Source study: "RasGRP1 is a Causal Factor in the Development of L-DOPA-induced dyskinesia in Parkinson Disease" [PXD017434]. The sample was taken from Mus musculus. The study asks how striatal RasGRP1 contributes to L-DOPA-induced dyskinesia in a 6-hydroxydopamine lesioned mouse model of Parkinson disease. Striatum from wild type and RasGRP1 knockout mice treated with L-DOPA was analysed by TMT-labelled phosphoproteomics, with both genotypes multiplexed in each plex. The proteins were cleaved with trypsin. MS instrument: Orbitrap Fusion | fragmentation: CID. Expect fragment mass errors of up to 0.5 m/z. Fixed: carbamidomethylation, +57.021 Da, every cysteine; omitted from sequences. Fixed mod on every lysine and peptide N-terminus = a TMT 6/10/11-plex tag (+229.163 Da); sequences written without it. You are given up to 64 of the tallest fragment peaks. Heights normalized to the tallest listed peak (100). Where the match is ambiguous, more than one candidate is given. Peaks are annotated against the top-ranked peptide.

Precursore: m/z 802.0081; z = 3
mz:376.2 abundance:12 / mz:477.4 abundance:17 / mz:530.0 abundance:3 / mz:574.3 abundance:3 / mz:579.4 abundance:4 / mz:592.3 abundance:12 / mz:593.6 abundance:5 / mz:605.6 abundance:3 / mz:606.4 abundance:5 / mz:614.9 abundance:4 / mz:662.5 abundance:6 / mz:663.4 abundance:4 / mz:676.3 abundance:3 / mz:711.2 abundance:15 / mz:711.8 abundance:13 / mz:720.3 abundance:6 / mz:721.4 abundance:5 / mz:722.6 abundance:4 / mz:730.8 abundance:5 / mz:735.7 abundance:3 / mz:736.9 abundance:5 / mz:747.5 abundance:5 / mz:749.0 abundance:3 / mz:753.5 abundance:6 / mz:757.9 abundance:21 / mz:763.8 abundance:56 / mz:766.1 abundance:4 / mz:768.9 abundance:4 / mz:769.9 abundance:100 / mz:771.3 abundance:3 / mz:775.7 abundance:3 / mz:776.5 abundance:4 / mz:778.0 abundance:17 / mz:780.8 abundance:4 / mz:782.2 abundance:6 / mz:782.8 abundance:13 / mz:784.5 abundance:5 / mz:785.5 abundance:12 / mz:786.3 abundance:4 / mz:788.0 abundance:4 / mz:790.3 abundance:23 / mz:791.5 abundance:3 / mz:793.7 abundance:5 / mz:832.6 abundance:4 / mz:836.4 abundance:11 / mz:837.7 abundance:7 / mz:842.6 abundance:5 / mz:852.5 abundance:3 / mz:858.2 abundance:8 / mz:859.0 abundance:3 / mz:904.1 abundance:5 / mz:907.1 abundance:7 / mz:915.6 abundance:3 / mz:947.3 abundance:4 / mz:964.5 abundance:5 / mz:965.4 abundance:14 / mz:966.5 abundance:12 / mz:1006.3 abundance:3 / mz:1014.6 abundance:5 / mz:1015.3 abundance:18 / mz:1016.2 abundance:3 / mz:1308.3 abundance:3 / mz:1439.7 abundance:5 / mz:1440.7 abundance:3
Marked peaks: b15 2+ 1015.3, y2 477.4, b10-H2O 2+ 711.2, y6 965.4, y3 592.3, y1 376.2, y5 836.4, b10 2+ 720.3, b14 2+ 964.5, b9-H3PO4 2+ 614.9, y3-H2O 574.3, b14-H3PO4 2+ 915.6
Putative peptide: ESSEST(+79.97)NT(+79.97)TIEDEDTK
Estimated confidence: outside chance, 20%
Lower-ranked matches: ESSES(+79.97)TNT(+79.97)TIEDEDTK (outside chance, 15%); ESSESTNT(+79.97)T(+79.97)IEDEDTK (outside chance, 10%); ESSES(+79.97)T(+79.97)NTTIEDEDTK (outside chance, 5%); something else (uncertain, 50%)
Precursor neutral mass: 2403.002 Da